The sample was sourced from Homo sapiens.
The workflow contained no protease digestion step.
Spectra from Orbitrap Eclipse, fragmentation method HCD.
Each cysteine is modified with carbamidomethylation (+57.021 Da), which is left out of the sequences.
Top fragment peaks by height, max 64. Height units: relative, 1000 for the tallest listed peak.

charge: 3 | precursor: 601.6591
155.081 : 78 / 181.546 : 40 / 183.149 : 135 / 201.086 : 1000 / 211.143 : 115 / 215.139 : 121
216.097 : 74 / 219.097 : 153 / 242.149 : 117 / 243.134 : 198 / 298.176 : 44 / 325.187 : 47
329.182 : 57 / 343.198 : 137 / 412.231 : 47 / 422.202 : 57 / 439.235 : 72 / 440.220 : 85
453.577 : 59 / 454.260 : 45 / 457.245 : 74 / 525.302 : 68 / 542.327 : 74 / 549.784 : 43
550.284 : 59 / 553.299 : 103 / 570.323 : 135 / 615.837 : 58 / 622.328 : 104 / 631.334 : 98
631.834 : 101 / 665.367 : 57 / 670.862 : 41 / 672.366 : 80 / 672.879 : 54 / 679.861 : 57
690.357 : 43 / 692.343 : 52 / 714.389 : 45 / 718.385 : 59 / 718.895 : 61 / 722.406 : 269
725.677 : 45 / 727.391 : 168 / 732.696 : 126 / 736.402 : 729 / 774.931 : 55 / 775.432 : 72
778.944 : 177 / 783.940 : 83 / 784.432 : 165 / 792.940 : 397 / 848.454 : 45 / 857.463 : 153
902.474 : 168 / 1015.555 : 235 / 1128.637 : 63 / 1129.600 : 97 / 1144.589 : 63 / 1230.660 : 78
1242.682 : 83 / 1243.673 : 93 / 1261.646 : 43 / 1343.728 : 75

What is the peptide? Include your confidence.
AGITNLKKCSTSPLLEA
Probability: 99%

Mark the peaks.
183.149 (int PL-CO) | 201.086 (y2-H2O) | 211.143 (int PL) | 215.139 (int IT) | 216.097 (int TN) | 219.097 (y2) | 242.149 (b3) | 243.134 (int LE) | 298.176 (int SPL) | 325.187 (b4-H2O) | 329.182 (int ITN) | 343.198 (b4) | 439.235 (b5-H2O) | 440.220 (b5-NH3) | 457.245 (b5) | 542.327 (y5) | 553.299 (b6-NH3) | 570.323 (b6) | 622.328 (b12-H2O 2+) | 631.334 (b12 2+) | 631.834 (b12 2+ iso1) | 665.367 (y12-NH3 2+) | 670.862 (b13-H2O 2+) | 679.861 (b13 2+) | 727.391 (b14-H2O 2+) | 736.402 (b14 2+) | 783.940 (b15-H2O 2+) | 784.432 (b15-NH3 2+) | 792.940 (b15 2+) | 848.454 (b16-H2O 2+) | 857.463 (b16 2+) | 1261.646 (b12)

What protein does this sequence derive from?
Lactotransferrin (LTF, P02788), residues 688 to 704.

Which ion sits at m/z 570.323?
You are looking at b6 at m/z 570.323, which corresponds to the first 6 residues (AGITNL), charge 1+.